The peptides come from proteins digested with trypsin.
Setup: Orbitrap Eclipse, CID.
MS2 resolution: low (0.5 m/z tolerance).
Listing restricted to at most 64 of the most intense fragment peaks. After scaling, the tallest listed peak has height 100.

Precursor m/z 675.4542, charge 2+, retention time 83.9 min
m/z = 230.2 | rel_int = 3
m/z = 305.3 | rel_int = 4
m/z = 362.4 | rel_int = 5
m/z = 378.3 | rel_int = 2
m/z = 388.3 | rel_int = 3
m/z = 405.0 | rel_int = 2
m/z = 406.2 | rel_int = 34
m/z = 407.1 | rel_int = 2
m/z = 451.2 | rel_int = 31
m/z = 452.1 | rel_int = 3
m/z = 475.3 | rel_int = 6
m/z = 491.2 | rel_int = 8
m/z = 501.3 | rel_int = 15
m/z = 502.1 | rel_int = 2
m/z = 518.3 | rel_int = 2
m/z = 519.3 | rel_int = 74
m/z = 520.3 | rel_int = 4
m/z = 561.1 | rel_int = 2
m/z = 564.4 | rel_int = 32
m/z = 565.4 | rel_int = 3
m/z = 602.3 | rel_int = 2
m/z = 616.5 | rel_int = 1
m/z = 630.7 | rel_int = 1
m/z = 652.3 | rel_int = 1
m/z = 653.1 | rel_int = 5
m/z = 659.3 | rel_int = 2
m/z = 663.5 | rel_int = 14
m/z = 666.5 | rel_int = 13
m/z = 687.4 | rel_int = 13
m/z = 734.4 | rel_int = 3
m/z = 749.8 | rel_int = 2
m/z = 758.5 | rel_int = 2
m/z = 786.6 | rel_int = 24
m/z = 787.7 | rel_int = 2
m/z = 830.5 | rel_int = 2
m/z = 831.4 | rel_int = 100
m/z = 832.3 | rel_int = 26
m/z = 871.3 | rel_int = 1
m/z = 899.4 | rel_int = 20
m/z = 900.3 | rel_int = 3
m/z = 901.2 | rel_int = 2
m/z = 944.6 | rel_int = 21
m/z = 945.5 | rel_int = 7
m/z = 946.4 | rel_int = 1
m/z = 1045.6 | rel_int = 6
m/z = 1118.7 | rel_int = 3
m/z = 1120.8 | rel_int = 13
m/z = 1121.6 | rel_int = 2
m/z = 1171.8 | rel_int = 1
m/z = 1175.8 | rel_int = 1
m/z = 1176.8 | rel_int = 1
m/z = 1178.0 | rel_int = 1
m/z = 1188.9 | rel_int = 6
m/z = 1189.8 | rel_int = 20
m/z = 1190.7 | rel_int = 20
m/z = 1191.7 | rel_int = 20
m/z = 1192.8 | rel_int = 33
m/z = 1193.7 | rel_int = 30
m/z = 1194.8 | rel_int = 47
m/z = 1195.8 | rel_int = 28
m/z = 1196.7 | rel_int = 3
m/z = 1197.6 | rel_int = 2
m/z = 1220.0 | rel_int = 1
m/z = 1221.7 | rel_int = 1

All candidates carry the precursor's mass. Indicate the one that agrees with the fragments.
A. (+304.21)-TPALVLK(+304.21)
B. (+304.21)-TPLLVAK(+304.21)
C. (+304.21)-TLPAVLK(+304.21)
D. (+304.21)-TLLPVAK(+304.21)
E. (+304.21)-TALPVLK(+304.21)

(+304.21)-TLPAVLK(+304.21), choice C. The matched b and y ions number 9 for A, 6 for B, 12 for C, 6 for D and 8 for E.

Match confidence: 99%
Identified fragments: 378.3 -> a1, 406.2 -> b1, 407.1 -> b1 M+1, 451.2 -> y1, 452.1 -> y1 M+1, 491.2 -> a2, 501.3 -> b2-H2O, 502.1 -> b2-H2O M+1, 519.3 -> b2, 520.3 -> b2 M+1, 564.4 -> y2, 565.4 -> y2 M+1, 659.3 -> a4, 663.5 -> y3, 666.5 -> prec-H2O(2+), 687.4 -> b4, 734.4 -> y4, 758.5 -> a5, 786.6 -> b5, 787.7 -> b5 M+1, 831.4 -> y5, 832.3 -> y5 M+1, 899.4 -> b6, 900.3 -> b6 M+1, 944.6 -> y6, 945.5 -> y6 M+1